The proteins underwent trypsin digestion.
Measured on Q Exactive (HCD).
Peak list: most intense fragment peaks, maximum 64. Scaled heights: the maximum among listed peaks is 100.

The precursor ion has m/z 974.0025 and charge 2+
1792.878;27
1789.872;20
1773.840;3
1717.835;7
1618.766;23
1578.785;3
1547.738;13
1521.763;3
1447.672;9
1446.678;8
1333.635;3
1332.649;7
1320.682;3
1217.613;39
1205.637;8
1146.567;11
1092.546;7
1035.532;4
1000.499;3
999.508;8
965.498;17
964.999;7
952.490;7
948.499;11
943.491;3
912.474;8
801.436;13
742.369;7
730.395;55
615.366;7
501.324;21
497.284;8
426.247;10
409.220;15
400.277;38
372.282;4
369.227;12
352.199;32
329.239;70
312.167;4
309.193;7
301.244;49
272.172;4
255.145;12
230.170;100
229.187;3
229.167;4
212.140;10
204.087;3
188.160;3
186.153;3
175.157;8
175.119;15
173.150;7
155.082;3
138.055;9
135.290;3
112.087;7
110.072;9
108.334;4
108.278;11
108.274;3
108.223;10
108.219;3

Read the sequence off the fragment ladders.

In neutral form, the 2+ precursor at m/z 974.0025 has a mass of 1945.990 Da.

The y series is read from the C-terminus and starts from water plus a proton (19.018):
y1 175.119: +156.101 = R
y2 272.172: +97.053 = P
y3 369.227: +97.055 = P
y4 426.247: +57.020 = G
y5 497.284: +71.037 = A
y(n) 742.369: +245.085 = a gap, perhaps M + N
y(n) 912.474: +170.105 = a gap, perhaps A + V, or G + L/I
y(n) 999.508: +87.034 = S
y(n) 1146.567: +147.059 = F
y(n) 1217.613: +71.046 = A
y(n) 1332.649: +115.036 = D
y(n) 1446.678: +114.029 = N
y(n) 1547.738: +101.060 = T
y(n) 1618.766: +71.028 = A
Last y -> MH+ (whole peptide): 328.23 = V with the terminal +229.16

Starting from a proton (1.007), the b series reads from the N-terminus:
b1 329.239: +328.232 = V with the terminal +229.16
b2 400.277: +71.038 = A
b3 501.324: +101.047 = T
b4 615.366: +114.042 = N
b5 730.395: +115.029 = D
b6 801.436: +71.041 = A
b7 948.499: +147.063 = F
b8 1035.532: +87.033 = S
b9 1092.546: +57.014 = G
b10 1205.637: +113.091 = L/I
b(n) 1521.763: +316.126 = a gap, perhaps C(+57.02) + R
b(n) 1578.785: +57.022 = G
Remaining mass between the last b ion and MH+ - H2O: 350.20 = a gap, not read here

Partial sequence: [TMT6plex]-VATNDAFSGL[gap 245.085]AGPPR. Mass does not tell L from I, so L stands for either.

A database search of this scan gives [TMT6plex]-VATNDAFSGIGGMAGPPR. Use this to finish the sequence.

245.085: GGM, 245.083 by calculation
Peptide mass: 1945.988 Da (calculated).

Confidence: 99%
Interpreted peaks: 112.087 immonium R-17 | 155.082 int GP | 175.119 y1 | 230.170 intact tag | 255.145 y2-17 | 272.172 y2 | 301.244 a1 | 329.239 b1 | 352.199 y3-17 | 369.227 y3 | 372.282 a2 | 400.277 b2 | 409.220 y4-17 | 426.247 y4 | 497.284 y5 | 501.324 b3 | 615.366 b4 | 730.395 b5 | 742.369 y8 | 801.436 b6 | 912.474 y10 | 948.499 b7 | 964.999 precursor-18^2+ | 965.498 precursor-17^2+ | 999.508 y11 | 1035.532 b8 | 1092.546 b9 | 1146.567 y12 | 1205.637 b10 | 1217.613 y13 | 1332.649 y14 | 1446.678 y15 | 1447.672 y15 M+1 | 1521.763 b14 | 1547.738 y16 | 1578.785 b15 | 1618.766 y17